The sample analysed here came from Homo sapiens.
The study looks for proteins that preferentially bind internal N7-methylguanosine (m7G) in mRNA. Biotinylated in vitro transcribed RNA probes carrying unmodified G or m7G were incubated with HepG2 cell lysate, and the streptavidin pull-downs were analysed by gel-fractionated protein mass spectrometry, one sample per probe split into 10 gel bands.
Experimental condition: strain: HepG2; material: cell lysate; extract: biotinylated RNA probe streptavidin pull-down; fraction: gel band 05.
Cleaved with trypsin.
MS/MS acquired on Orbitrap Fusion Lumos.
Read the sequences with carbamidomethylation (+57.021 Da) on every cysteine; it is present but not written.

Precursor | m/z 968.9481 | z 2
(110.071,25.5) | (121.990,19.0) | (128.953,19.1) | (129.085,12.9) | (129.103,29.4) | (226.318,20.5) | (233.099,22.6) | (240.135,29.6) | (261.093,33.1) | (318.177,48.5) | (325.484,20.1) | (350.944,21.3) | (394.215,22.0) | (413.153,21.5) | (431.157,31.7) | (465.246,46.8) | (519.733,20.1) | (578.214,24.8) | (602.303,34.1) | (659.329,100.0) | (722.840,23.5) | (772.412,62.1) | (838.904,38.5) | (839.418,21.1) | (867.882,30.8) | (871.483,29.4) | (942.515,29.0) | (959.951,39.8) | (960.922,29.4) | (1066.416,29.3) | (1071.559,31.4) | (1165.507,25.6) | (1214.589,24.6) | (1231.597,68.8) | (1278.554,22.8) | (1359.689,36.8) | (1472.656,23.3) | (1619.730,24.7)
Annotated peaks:
* 318.177 = y(3) +NGK
* 465.246 = y(4) +F
* 602.303 = y(5) +H
* 659.329 = y(6) +G
* 772.412 = y(7) +I
* 871.483 = y(8) +V
* 942.515 = y(9) +A
* 1071.559 = y(10) +E
* 1231.597 = y(11) +C
* 1359.689 = y(12) +K
* 838.904 = y(15)++ +STE
* 261.093 = b(2) +ME
* 578.214 = b(5) +STE
* 1066.416 = b(9)
* 1165.507 = b(10) +V
* 1278.554 = b(11) +I
* 1472.656 = b(13) +GH
* 1619.730 = b(14) +F
* 129.103 = y(1)-H2O
* 431.157 = b(4)-H2O
* 233.099 = a(2)
* 959.951 = prec-H2O++
* 110.071 = imm(H)
Top hit: MESTEKCEAVIGHFNGK
Conf.: secure, 99%
Close rivals: nothing close
Modifications: only the fixed ones
Chemical formula: C81H129N23O28S2
Monoisotopic mass: 1935.8819 Da
Precursor error: -0.1 ppm
Protein: RNA-binding motif, single-stranded-interacting protein 1 (RBMS1, P29558)